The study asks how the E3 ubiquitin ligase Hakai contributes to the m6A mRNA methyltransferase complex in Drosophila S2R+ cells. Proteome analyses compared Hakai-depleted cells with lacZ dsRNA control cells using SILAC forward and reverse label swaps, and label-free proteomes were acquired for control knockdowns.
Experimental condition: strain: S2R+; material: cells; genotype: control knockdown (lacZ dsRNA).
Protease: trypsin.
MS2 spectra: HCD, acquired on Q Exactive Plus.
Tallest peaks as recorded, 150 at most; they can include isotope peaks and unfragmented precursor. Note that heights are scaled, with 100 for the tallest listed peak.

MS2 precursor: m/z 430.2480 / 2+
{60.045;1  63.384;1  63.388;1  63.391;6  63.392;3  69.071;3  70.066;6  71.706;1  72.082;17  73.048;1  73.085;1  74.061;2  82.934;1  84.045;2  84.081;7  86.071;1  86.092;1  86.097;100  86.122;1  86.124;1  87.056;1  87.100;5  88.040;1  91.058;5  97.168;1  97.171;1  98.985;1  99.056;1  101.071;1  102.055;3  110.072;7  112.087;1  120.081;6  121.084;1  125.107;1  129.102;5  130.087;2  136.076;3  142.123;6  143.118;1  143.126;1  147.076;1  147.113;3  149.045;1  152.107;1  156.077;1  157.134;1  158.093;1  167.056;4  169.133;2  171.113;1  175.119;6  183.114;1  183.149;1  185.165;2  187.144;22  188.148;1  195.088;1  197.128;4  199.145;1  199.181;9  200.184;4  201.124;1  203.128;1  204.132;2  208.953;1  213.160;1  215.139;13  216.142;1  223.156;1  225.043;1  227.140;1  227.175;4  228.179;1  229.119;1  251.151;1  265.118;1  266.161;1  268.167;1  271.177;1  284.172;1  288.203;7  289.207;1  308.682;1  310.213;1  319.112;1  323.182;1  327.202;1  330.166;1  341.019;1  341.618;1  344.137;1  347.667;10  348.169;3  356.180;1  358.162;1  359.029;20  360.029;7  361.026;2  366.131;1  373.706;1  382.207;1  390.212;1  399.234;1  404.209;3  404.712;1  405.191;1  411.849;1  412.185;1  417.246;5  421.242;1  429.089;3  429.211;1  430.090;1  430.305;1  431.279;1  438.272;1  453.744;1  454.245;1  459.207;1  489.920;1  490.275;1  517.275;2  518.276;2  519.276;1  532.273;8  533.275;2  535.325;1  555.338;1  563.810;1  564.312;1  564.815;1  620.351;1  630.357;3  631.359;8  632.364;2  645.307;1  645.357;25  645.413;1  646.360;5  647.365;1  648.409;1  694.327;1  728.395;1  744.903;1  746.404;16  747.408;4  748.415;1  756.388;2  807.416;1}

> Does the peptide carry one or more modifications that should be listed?
No, nothing to report.

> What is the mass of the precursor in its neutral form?
First m/z − 1.00728, then × 2: 858.481 Da.

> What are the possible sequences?
1) ITLDEIR - 99%

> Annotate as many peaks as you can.
175.12 is y1 +R; 288.20 is y2 +I; 417.25 is y3 +E; 532.27 is y4 +D; 645.36 is y5 +L; 323.18 is y5++; 746.40 is y6 +T; 373.71 is y6++; 215.14 is b2 +IT; 158.09 is y1-NH3; 271.18 is y2-NH3; 399.23 is y3-H2O; 728.40 is y6-H2O; 197.13 is b2-H2O; 310.21 is b3-H2O; 187.14 is a2; 421.24 is parent-H2O++; 201.12 is internal-LD-CO; 229.12 is internal-LD; 330.17 is internal-TLD; 358.16 is internal-LDE; 459.21 is internal-TLDE; 74.06 is Imm-T; 84.05 is Imm-E-H2O; 86.10 is Imm-L/I; 88.04 is Imm-D; 102.06 is Imm-E; 112.09 is Imm-R-NH3; 188.15 is a2 13C; 216.14 is b2 13C; 289.21 is y2 13C; 533.28 is y4 13C; 646.36 is y5 13C; 647.37 is y5 13C2; 747.41 is y6 13C; 748.42 is y6 13C2

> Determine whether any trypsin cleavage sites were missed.
Count: 0.

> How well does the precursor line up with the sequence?
m/z calculated: 430.2478. Resulting error: +0.4 ppm.